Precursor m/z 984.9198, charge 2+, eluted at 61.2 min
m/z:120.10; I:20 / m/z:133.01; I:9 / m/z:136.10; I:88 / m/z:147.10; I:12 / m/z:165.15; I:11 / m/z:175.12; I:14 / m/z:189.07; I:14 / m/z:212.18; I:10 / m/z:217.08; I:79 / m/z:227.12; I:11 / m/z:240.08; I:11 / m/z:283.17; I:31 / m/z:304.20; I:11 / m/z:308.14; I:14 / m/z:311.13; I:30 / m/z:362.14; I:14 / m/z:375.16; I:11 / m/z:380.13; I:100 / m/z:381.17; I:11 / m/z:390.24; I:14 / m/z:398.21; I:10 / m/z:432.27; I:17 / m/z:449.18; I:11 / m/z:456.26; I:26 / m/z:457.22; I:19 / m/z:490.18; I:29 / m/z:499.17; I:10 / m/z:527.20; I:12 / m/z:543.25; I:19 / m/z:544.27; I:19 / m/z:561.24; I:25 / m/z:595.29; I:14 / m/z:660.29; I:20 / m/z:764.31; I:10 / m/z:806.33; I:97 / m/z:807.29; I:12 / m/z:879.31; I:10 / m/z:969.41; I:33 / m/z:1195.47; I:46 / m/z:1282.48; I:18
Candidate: SEYFC(+57.02)SPEYPNYDAVK
Probability: 0.99
Modified residues: carbamidomethylation on C5
Monoisotopic mass: 1967.8247 Da
Intensity explained: 61%
Bond coverage: 10 of 15
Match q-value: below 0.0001
Protein's organism: Salmonella phage
Order not fixed by the main ion series: S1-E2, P7-E8, P10-N11, D13-V15
Peaks accounted for:
m/z:120.10; I:20; annotation:imm F / m/z:133.01; I:9; annotation:unknown / m/z:136.10; I:88; annotation:imm Y / m/z:147.10; I:12; annotation:y1 / m/z:165.15; I:11; annotation:unknown / m/z:175.12; I:14; annotation:unknown / m/z:189.07; I:14; annotation:a2 / m/z:212.18; I:10; annotation:unknown / m/z:217.08; I:79; annotation:b2 / m/z:227.12; I:11; annotation:unknown / m/z:240.08; I:11; annotation:unknown / m/z:283.17; I:31; annotation:unknown / m/z:304.20; I:11; annotation:unknown / m/z:308.14; I:14; annotation:unknown / m/z:311.13; I:30; annotation:unknown / m/z:362.14; I:14; annotation:b3-H2O / m/z:375.16; I:11; annotation:unknown / m/z:380.13; I:100; annotation:b3 / m/z:381.17; I:11; annotation:b3 iso1 / m/z:390.24; I:14; annotation:unknown / m/z:398.21; I:10; annotation:unknown / m/z:432.27; I:17; annotation:y4 / m/z:449.18; I:11; annotation:unknown / m/z:456.26; I:26; annotation:unknown / m/z:457.22; I:19; annotation:unknown / m/z:490.18; I:29; annotation:unknown / m/z:499.17; I:10; annotation:a4 / m/z:527.20; I:12; annotation:b4 / m/z:543.25; I:19; annotation:unknown / m/z:544.27; I:19; annotation:unknown / m/z:561.24; I:25; annotation:unknown / m/z:595.29; I:14; annotation:y5 / m/z:660.29; I:20; annotation:unknown / m/z:764.31; I:10; annotation:unknown / m/z:806.33; I:97; annotation:y7 / m/z:807.29; I:12; annotation:y7 iso1 / m/z:879.31; I:10; annotation:unknown / m/z:969.41; I:33; annotation:y8 / m/z:1195.47; I:46; annotation:y10 / m/z:1282.48; I:18; annotation:y11

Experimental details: The sample was sourced from Salmonella phage SPN3US. Conditions of this sample: material: cells; medium: M9CA medium with glucose. Protein digestion was performed with trypsin. Spectrometer: Orbitrap Fusion Lumos. Fragment tolerance: 0.5 m/z.